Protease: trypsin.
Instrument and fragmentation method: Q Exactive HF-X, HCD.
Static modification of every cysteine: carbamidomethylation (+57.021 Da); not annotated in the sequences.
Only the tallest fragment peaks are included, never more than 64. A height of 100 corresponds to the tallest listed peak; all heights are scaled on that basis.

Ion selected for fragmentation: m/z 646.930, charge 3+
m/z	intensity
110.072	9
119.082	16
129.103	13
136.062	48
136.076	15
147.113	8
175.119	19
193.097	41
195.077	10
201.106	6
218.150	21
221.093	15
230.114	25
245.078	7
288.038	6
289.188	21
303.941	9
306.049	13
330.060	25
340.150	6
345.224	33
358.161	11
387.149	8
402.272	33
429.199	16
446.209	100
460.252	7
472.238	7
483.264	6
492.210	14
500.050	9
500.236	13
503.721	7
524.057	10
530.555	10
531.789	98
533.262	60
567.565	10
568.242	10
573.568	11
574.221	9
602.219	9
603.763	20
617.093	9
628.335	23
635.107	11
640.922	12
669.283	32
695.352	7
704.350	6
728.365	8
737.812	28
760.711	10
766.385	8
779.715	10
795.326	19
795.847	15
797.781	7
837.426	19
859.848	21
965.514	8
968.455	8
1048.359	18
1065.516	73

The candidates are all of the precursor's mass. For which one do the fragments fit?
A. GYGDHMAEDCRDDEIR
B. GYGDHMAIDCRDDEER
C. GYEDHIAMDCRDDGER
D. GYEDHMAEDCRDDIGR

Answer: D

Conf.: firm, 99%
Ions assigned:
110.07: immonium H
136.08: immonium Y
175.12: y1
193.10: a2
221.09: b2
345.22: y3
446.21: y7++
460.25: y4
503.72: y8++
530.56: y13+++
568.24: y9++
573.57: y14+++
602.22: b5
603.76: y10++
640.92: precursor-H2O+++
669.28: y11++
737.81: y12++
795.33: y13++
797.78: b13++
859.85: y14++
1048.36: b9